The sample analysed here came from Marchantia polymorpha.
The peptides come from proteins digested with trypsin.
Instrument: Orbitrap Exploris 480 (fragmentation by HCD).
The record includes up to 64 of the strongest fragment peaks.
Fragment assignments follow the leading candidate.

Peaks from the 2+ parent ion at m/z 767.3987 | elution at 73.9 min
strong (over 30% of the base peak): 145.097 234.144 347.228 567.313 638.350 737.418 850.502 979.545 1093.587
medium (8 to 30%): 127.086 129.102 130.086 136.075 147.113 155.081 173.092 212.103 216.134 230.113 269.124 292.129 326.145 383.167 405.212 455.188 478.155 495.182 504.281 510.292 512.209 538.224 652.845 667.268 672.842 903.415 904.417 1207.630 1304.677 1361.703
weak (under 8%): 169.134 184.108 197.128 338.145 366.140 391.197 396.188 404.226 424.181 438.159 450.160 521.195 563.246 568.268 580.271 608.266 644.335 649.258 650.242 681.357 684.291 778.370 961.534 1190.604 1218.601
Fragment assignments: y1 at 147.113, y2 at 234.144, y3 at 347.228, y4 at 510.292, y5 at 567.313, y6 at 638.350, y7 at 737.418, y8 at 850.502, y9 at 979.545, y10 at 1093.587, y11 at 1207.630, y12 at 1304.677, y12(2+) at 652.845, y13 at 1361.703, y13(2+) at 681.357, b2 at 173.092, b3 at 230.113, b7 at 684.291, y1-H2O at 129.102, y1-NH3 at 130.086, y2-H2O at 216.134, y9-H2O at 961.534, y11-NH3 at 1190.604, y12-NH3(2+) at 644.335, y13-NH3(2+) at 672.842, b2-H2O at 155.081, b3-H2O at 212.103, b5-NH3 at 424.181, b6-NH3 at 538.224, b7-NH3 at 667.268, a2 at 145.097, int GPN at 269.124, int AGY at 292.129, int PNN at 326.145, int GPNN at 383.167, int VAGY at 391.197, int AGYL at 405.212, int PNNE at 455.188, int PNNEI at 568.268, imm Y at 136.075
Proposed peptides:
* TAGPNNEIVAGYLSK, probability 99%
Formula: C67H108N18O23
Theoretical neutral mass: 1532.7835 Da
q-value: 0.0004
Organism: Marchantia polymorpha
Observed mass: 1532.783 Da
Termini: one end was not made by the enzyme
Order not fixed by the main ion series: T1-A2